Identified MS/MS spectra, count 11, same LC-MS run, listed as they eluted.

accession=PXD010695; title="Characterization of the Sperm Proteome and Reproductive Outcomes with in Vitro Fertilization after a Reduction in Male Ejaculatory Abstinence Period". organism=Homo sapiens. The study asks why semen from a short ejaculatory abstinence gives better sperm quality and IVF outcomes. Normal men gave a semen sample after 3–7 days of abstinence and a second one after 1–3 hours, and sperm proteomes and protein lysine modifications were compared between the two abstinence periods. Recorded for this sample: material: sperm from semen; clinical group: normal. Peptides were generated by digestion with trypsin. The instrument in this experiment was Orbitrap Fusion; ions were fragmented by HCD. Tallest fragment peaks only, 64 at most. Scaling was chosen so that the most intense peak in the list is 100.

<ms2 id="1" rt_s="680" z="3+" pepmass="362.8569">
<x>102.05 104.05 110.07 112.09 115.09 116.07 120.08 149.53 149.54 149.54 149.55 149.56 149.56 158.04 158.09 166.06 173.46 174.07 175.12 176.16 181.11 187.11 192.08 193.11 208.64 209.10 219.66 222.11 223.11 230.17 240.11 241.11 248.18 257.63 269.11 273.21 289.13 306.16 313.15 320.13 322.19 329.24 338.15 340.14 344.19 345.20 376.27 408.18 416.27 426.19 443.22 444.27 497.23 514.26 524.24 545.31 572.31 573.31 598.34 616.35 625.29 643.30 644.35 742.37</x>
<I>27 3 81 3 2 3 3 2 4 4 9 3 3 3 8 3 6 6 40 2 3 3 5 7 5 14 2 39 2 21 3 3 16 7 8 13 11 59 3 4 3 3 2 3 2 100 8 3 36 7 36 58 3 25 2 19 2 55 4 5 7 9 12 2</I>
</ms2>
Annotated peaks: 102.05: immonium E | 104.05: immonium M | 110.07: immonium H | 112.09: immonium R-NH3 | 158.09: y1-NH3 | 175.12: y1 | 181.11: int AH-CO | 209.10: int AH | 222.11: y3 2+ | 230.17: tag ion | 241.11: int HM-CO | 257.63: y4 2+ | 269.11: int HM | 289.13: y2-NH3 | 306.16: y2 | 313.15: y5-H2O 2+ | 320.13: int EAH-H2O | 338.15: int EAH | 340.14: int AHM | 345.20: b1 | 416.27: a2 | 426.19: y3-NH3 | 443.22: y3 | 444.27: b2 | 497.23: y4-NH3 | 514.26: y4 | 545.31: a3 | 573.31: b3 | 616.35: a4 | 625.29: y5-H2O | 643.30: y5 | 644.35: b4 | 742.37: y6
Best match: [+229.1629]-DVEAHMR (confidence 99%)
Precursor error: -0.2 ppm; Matched intensity: 84%; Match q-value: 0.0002

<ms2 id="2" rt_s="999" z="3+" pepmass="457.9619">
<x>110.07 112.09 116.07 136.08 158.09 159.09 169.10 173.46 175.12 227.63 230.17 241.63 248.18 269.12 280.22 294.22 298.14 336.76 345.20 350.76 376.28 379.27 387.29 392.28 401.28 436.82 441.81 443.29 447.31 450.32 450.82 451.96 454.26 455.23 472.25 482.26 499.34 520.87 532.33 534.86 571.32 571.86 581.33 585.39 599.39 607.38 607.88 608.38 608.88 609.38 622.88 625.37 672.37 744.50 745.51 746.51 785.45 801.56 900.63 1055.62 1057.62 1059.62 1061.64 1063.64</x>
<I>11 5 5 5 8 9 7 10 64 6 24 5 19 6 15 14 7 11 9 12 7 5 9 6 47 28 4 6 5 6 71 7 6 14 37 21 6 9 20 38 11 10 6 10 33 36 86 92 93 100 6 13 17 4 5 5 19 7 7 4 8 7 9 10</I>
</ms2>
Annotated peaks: 112.09: immonium R-NH3 | 158.09: y1-NH3 | 175.12: y1 | 230.17: tag ion | 294.22: b1 2+ | 298.14: int PAE | 350.76: b2 2+ | 392.28: b3-H2O 2+ | 401.28: b3 2+ | 441.81: b4-H2O 2+ | 450.82: b4 2+ | 451.96: prec-H2O 3+ | 455.23: y4-NH3 | 472.25: y4 | 499.34: b5 2+ | 534.86: b6 2+ | 571.32: y5 | 599.39: b7 2+ | 672.37: y6 | 785.45: y7 | 801.56: b3 | 900.63: b4
Best match: [+229.1629]-K[+229.1629]LTVPAER (confidence 99%)
Precursor error: -0.9 ppm; Matched intensity: 38%; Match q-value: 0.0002

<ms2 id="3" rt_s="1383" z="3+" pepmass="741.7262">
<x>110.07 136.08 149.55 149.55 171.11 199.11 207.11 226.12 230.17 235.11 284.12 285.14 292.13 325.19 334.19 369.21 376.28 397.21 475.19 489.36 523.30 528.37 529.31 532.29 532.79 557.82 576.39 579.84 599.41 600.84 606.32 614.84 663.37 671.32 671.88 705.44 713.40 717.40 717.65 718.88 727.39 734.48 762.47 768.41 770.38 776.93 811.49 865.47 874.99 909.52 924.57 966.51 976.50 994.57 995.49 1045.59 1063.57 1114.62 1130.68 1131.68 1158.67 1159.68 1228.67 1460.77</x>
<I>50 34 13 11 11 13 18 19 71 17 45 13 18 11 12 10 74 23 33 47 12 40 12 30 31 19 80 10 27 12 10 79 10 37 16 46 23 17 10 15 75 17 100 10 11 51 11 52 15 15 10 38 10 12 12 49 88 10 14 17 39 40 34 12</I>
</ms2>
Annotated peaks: 110.07: immonium H | 230.17: tag ion | 325.19: int PQV | 334.19: int PVH | 475.19: y4 | 529.31: b7 2+ | 557.82: b8 2+ | 606.32: b9-NH3 2+ | 614.84: b9 2+ | 663.37: b10 2+ | 671.32: y6 | 718.88: b11-NH3 2+ | 727.39: b11 2+ | 768.41: b12-NH3 2+ | 770.38: y7 | 776.93: b12 2+ | 874.99: b14 2+ | 995.49: y9 | 1114.62: b8 | 1228.67: b9
Best match: [+229.1629]-RVVIAC[+57.0215]EGNPQVPVHFDG (confidence 90%)
Precursor error: +4.4 ppm; Matched intensity: 32%; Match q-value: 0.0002

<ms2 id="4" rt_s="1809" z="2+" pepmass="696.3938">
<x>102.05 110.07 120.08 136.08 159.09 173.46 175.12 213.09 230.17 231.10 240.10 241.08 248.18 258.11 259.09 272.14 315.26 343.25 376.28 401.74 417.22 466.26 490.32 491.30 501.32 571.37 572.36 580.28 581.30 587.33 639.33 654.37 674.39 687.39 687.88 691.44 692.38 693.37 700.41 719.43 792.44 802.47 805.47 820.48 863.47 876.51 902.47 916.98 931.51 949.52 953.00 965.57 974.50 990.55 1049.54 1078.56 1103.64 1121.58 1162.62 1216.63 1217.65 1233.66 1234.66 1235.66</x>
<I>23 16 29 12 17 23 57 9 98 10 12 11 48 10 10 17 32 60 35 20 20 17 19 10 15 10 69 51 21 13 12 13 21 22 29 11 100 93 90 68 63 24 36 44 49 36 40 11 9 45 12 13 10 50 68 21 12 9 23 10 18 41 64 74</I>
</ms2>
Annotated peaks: 120.08: immonium F | 175.12: y1 | 230.17: tag ion | 272.14: y2-NH3 | 315.26: a1 | 343.25: b1 | 490.32: b2 | 587.33: y5 | 687.39: prec-H2O 2+ | 687.88: prec-NH3 2+ | 692.38: b4 | 700.41: y6 | 805.47: b5 | 876.51: b6 | 902.47: y8 | 990.55: b7 | 1049.54: y9 | 1103.64: b8
Best match: [+229.1629]-LFSDIANINR (confidence 99%)
Precursor error: -2.9 ppm; Matched intensity: 40%; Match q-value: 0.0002

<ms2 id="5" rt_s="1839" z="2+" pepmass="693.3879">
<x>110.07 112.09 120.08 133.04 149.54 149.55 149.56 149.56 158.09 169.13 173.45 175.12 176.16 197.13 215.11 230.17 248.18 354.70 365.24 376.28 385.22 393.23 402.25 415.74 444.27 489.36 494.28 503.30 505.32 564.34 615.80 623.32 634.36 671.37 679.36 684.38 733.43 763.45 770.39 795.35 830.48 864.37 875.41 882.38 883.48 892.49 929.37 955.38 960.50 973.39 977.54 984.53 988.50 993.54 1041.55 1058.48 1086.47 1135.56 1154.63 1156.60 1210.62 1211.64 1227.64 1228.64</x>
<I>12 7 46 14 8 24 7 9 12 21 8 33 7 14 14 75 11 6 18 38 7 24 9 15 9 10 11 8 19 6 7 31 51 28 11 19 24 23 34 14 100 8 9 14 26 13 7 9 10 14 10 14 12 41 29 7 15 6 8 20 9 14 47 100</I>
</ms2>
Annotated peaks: 112.09: immonium R-NH3 | 120.08: immonium F | 158.09: y1-NH3 | 175.12: y1 | 215.11: y2-NH3 | 230.17: tag ion | 365.24: a1 | 385.22: y4-NH3 | 393.23: b1 | 402.25: y4 | 494.28: b2 | 503.30: y5 | 623.32: b3 | 684.38: prec-H2O 2+ | 763.45: y7 | 770.39: b4 | 883.48: b5 | 892.49: y8 | 984.53: b6 | 993.54: y9 | 1041.55: b7 | 1154.63: b8
Best match: [+229.1629]-YTEFLTGLGR (confidence 99%)
Precursor error: +4.2 ppm; Matched intensity: 39%; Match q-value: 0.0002

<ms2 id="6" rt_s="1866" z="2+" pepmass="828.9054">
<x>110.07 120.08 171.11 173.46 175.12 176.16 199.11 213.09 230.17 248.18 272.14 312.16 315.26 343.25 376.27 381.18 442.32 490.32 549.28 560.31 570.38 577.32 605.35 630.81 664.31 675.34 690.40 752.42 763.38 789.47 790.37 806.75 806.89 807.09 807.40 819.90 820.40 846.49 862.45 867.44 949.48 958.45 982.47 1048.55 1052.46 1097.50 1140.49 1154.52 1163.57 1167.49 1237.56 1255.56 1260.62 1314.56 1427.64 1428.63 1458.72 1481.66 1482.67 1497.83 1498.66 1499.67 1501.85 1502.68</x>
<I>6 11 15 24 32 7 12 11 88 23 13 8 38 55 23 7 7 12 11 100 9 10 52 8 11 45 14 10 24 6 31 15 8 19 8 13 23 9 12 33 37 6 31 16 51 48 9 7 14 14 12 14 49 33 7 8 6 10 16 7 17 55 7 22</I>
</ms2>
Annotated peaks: 120.08: immonium F | 175.12: y1 | 230.17: tag ion | 272.14: y2-NH3 | 315.26: a1 | 343.25: b1 | 490.32: b2 | 560.31: y5 | 605.35: b3 | 675.34: y6 | 752.42: b4 | 790.37: y7 | 819.90: prec-H2O 2+ | 820.40: prec-NH3 2+ | 867.44: b5 | 982.47: b6 | 1052.46: y9 | 1097.50: b7 | 1154.52: b8 | 1167.49: y10 | 1237.56: b9-H2O | 1255.56: b9 | 1314.56: y11
Best match: [+229.1629]-IFDFDDDGTLNR (confidence 99%)
Precursor error: -1.9 ppm; Matched intensity: 56%; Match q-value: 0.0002

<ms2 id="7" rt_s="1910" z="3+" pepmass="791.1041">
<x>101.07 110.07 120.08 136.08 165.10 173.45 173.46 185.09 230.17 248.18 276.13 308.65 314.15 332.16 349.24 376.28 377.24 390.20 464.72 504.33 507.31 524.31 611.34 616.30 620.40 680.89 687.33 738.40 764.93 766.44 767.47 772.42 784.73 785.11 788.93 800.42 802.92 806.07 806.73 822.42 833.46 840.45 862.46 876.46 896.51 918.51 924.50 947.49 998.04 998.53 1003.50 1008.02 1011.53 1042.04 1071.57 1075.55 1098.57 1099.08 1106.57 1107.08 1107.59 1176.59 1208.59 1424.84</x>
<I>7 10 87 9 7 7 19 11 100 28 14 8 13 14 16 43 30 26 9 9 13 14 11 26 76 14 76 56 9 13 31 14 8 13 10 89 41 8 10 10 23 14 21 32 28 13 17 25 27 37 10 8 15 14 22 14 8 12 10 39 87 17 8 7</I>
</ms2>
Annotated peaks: 101.07: immonium Q | 120.08: immonium F | 136.08: immonium Y | 230.17: tag ion | 349.24: a1 | 376.28: y1 | 377.24: b1 | 524.31: b2 | 611.34: b3 | 620.40: y3 | 680.89: b7 2+ | 738.40: b8 2+ | 766.44: y8 2+ | 767.47: y4 | 802.92: b9 2+ | 840.45: b5 | 876.46: b10 2+ | 896.51: y5 | 924.50: y11 2+ | 998.04: y12 2+ | 998.53: y12 2+ iso1 | 1003.50: b6 | 1011.53: y6
Best match: [+229.1629]-FFSTQYK[+229.1629]DEFPFK[+229.1629] (confidence 99%)
Precursor error: +1.5 ppm; Matched intensity: 48%; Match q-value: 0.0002

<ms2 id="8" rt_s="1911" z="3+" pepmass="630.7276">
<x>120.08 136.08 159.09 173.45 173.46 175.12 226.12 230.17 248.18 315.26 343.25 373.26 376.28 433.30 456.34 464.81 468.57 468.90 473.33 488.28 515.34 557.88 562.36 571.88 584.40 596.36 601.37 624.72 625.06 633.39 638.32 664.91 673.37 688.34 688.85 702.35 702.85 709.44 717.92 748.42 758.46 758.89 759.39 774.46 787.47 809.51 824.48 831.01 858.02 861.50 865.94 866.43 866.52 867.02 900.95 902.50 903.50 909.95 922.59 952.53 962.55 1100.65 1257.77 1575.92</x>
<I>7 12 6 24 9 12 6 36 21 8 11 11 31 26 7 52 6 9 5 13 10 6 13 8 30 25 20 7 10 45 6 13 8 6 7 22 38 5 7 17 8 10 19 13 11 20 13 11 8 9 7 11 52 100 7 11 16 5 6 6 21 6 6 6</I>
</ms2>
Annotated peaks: 159.09: immonium W | 230.17: tag ion | 315.26: a1 | 343.25: b1 | 376.28: y1 | 456.34: b2 | 464.81: b4 2+ | 515.34: b5 2+ | 562.36: y2 | 571.88: b6 2+ | 624.72: prec-H2O 3+ | 625.06: prec-NH3 3+ | 633.39: y3 | 664.91: b8 2+ | 717.92: y8 2+ | 748.42: y4 | 774.46: y9 2+ | 861.50: y5 | 962.55: y6 | 1257.77: b7
Best match: [+229.1629]-LLK[+229.1629]DTLDAWK[+229.1629] (confidence 99%)
Precursor error: +0.8 ppm; Matched intensity: 33%; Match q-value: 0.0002

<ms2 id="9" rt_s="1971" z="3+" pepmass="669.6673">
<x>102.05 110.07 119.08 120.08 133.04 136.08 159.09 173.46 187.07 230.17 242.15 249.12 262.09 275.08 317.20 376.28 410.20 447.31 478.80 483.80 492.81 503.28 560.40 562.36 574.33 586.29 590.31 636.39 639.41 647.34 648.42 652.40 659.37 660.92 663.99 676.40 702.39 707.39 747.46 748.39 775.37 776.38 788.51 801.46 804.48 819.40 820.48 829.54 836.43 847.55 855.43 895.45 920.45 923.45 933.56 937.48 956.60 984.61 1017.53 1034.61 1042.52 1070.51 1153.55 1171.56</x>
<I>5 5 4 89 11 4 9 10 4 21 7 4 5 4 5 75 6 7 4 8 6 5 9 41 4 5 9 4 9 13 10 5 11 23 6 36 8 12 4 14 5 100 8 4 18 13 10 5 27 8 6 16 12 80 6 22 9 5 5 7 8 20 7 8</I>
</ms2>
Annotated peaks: 102.05: immonium E | 120.08: immonium F | 133.04: immonium C(cam) | 159.09: immonium W | 187.07: int GE | 230.17: tag ion | 249.12: int FT | 262.09: int TC[+57.0215] | 275.08: int C[+57.0215]N | 317.20: b1 | 376.28: y1 | 410.20: y4-NH3 2+ | 503.28: b2 | 562.36: y2 | 590.31: b3 | 647.34: b4 | 659.37: y3-NH3 | 663.99: prec-NH3 3+ | 676.40: y3 | 748.39: a5 | 776.38: b5 | 819.40: y4-NH3 | 836.43: y4 | 895.45: a6 | 920.45: y5-NH3 | 923.45: b6 | 937.48: y5 | 1042.52: a7 | 1070.51: b7 | 1153.55: b8-H2O | 1171.56: b8
Best match: [+229.1629]-SWSGEFFTC[+57.0215]NWK[+229.1629] (confidence 99%)
Precursor error: +1.9 ppm; Matched intensity: 74%; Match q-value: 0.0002

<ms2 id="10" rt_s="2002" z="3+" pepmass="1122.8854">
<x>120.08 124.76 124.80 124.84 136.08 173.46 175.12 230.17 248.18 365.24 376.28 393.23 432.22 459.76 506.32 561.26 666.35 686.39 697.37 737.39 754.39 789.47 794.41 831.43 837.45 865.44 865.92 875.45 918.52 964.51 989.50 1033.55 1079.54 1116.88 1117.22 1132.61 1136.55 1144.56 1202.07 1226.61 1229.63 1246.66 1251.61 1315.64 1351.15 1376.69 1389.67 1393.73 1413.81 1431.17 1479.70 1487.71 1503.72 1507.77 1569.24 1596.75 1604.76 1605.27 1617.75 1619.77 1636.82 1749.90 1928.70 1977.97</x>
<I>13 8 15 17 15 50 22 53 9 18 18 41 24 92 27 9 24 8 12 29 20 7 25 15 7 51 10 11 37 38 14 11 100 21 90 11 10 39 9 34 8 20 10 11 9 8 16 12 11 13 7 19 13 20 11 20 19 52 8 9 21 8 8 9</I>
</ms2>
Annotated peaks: 120.08: immonium F | 136.08: immonium Y | 175.12: y1 | 230.17: tag ion | 365.24: a1 | 393.23: b1 | 432.22: y4 | 459.76: y6 2+ | 506.32: b2 | 561.26: y5 | 666.35: b3 | 697.37: y10 2+ | 737.39: b4 | 754.39: y11 2+ | 794.41: b5 | 837.45: a6 | 865.44: b6 | 875.45: y13 2+ | 918.52: y6 | 964.51: b7 | 989.50: y15 2+ | 1033.55: y7 | 1079.54: b8 | 1116.88: prec-H2O 3+ | 1117.22: prec-NH3 3+ | 1132.61: y8 | 1144.56: y17 2+ | 1202.07: y18 2+ | 1226.61: b9 | 1229.63: y9-NH3 | 1246.66: y9 | 1251.61: y19 2+ | 1315.64: y21 2+ | 1351.15: y22 2+ | 1376.69: y10-NH3 | 1389.67: b10 | 1393.73: y10 | 1431.17: y23 2+ | 1487.71: y24 2+ | 1503.72: b11 | 1507.77: y11 | 1617.75: b12 | 1619.77: y12-NH3 | 1636.82: y12 | 1749.90: y13 | 1977.97: y15
Best match: [+229.1629]-YLC[+57.0215]AGAVDFYNNLENFNVDK[+229.1629]EAGER (confidence 99%)
Precursor error: -1.4 ppm; Matched intensity: 79%; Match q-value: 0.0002

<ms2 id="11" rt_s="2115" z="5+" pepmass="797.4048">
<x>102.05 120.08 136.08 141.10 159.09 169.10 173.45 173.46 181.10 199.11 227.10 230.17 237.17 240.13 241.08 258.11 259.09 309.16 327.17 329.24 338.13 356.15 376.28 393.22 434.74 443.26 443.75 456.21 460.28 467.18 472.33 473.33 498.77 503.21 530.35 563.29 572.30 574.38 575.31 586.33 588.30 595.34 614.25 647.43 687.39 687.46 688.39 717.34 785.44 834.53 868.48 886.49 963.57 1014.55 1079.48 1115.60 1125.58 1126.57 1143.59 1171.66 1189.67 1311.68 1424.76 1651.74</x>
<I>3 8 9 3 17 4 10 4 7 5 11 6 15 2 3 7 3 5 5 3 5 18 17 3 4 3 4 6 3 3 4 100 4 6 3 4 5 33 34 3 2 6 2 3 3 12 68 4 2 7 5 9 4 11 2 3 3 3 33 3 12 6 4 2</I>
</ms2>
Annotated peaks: 102.05: immonium E | 120.08: immonium F | 136.08: immonium Y | 141.10: int PA-CO | 159.09: immonium W | 169.10: int PA | 181.10: int PT-H2O | 199.11: int PT | 227.10: int EP | 230.17: tag ion | 237.17: y2 2+ | 241.08: int EE-H2O | 258.11: int QE | 259.09: int EE | 309.16: int PTQ-H2O | 327.17: int PTQ | 329.24: b1 | 338.13: int EPE-H2O | 356.15: int EPE | 376.28: y1 | 456.21: int PTQE | 460.28: b2 | 473.33: y2 | 503.21: int PEEF | 574.38: y3 | 575.31: b3 | 586.33: y8-H2O 2+ | 595.34: y8 2+ | 687.46: y4 | 688.39: b4 | 717.34: int PEEFLT | 785.44: b5 | 834.53: y5 | 868.48: b6-H2O | 886.49: b6 | 963.57: y6 | 1014.55: b7 | 1115.60: a8 | 1125.58: b8-H2O | 1126.57: b8-NH3 | 1143.59: b8 | 1171.66: y8-H2O | 1189.67: y8 | 1311.68: b10 | 1424.76: b11
Best match: [+229.1629]-VMDLPTQEPALGTTC[+57.0215]YASGWGSIEPEEFLTPK[+229.1629] (confidence 99%)
Precursor error: +2.3 ppm; Matched intensity: 89%; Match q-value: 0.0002